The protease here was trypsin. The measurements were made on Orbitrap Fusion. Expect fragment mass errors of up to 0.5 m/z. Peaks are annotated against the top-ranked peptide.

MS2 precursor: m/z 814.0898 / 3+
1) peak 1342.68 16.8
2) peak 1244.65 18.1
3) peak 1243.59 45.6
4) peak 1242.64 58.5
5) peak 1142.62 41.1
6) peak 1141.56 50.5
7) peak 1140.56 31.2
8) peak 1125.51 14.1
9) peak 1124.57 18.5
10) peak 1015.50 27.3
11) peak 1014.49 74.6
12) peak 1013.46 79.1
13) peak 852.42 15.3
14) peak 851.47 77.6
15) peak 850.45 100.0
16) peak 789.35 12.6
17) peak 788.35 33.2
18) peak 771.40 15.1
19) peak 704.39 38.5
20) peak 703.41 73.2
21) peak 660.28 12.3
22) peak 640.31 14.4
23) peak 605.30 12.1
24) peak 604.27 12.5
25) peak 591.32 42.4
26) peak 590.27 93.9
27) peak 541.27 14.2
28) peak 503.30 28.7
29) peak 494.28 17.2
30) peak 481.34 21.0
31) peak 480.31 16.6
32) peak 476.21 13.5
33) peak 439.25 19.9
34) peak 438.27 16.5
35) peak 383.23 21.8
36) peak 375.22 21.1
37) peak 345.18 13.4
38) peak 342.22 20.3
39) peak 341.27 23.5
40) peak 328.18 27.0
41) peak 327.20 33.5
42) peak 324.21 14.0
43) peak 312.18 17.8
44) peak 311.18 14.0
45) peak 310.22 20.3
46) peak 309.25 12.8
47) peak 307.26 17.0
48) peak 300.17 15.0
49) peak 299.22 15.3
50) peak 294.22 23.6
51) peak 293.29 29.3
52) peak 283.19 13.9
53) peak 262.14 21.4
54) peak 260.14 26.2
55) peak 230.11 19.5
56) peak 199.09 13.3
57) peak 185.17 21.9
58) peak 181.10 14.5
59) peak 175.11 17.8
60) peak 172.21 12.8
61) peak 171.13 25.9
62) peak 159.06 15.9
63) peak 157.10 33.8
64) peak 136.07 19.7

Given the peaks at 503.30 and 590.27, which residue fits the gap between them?
The observed gap, 86.97, agrees with the residue mass of serine (S), 87.03.

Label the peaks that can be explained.
175.11 -> y1 +R; 262.14 -> y2 +S; 375.22 -> y3 +L; 503.30 -> y4 +Q; 590.27 -> y5 +S; 703.41 -> y6 +L; 850.45 -> y7 +F; 1013.46 -> y8 +Y; 1141.56 -> y9 +Q; 1242.64 -> y10 +T; 185.17 -> b2 +AI; 660.28 -> b6; 788.35 -> b7 +Q; 771.40 -> b7-NH3; 541.27 -> b10-H2O^2; 157.10 -> a2 or y1-H2O; 1124.57 -> y9-NH3 or b20-H2O^2; 136.07 -> imm. Y; 591.32 -> y5 iso1; 704.39 -> y6 iso1; 789.35 -> b7 iso1; 1142.62 -> y9 iso1; 1243.59 -> y10 iso1

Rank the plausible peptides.
AIMQSEQPTLVTQYFLSQLSR, probability 99%

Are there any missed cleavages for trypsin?
The peptide contains none.